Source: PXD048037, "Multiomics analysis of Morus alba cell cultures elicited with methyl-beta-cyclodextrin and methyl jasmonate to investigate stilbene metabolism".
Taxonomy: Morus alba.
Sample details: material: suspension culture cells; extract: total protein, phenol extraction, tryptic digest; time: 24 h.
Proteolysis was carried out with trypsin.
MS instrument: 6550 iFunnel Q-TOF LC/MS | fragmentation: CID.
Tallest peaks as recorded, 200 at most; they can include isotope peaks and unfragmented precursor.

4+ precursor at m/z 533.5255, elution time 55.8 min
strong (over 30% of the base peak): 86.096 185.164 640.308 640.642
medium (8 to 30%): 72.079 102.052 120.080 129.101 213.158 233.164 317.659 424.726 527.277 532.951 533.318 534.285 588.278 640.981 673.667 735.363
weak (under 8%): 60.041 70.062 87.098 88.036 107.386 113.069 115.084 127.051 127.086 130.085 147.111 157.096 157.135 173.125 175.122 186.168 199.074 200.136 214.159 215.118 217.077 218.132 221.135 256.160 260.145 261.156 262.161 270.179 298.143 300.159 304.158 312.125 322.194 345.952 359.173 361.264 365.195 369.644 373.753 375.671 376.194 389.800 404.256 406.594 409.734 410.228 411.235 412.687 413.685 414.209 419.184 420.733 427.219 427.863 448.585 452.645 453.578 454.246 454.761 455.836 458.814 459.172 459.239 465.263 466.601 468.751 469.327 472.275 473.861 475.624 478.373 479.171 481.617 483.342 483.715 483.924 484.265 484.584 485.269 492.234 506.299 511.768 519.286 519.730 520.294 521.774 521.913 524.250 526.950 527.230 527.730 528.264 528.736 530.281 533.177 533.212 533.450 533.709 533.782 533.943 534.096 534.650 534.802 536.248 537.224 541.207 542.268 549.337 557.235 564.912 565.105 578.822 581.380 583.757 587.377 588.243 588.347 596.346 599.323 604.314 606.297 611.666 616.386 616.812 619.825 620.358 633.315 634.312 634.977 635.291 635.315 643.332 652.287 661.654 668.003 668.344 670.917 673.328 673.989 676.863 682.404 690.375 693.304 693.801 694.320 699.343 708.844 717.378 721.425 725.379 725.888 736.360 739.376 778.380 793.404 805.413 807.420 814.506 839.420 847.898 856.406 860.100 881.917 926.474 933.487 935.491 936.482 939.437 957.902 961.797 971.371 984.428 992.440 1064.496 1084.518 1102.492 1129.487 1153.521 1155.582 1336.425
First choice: IVGVAHVEDFESITDDTKR
Conf.: 0.99
Not ruled out: none close
Elemental formula: C92H147N25O33
Mass error: +6.4 ppm
Matched intensity: 40%
Bonds covered: 11 of 18
Order not fixed by the main ion series: A5-D9, F10-S12, T17-K18
Fragment annotation: Imm-L/I = 86.096; y17^3+ iso1 = 640.642; a2 = 185.164; y17^3+ = 640.308; Imm-V = 72.079; y17^3+ iso2 = 640.981; y6 = 735.363; y15^3+ = 588.278; b2 = 213.158; Imm-F = 120.080; y7^2+ = 424.726; y18^3+ iso1 = 673.667; y5^2+ = 317.659; int. VG-CO = 129.101; y18^3+ = 673.328; y5 = 634.312; b12-H2O^2+ = 633.315; y9-NH3^2+ = 524.250; y1 = 175.122; y4 = 519.286; Imm-L/I iso1 = 87.098; y6-H2O^2+ = 359.173; y4^2+ = 260.145; y3 = 404.256; a2 iso1 = 186.168; y10^2+ = 606.297; int. VG = 157.096; y6 iso1 = 736.360; int. DFES = 479.171; y4 iso1 = 520.294; y5 iso1 = 635.315; y8-H2O^2+ = 459.239; b3 = 270.179; y15^2+ = 881.917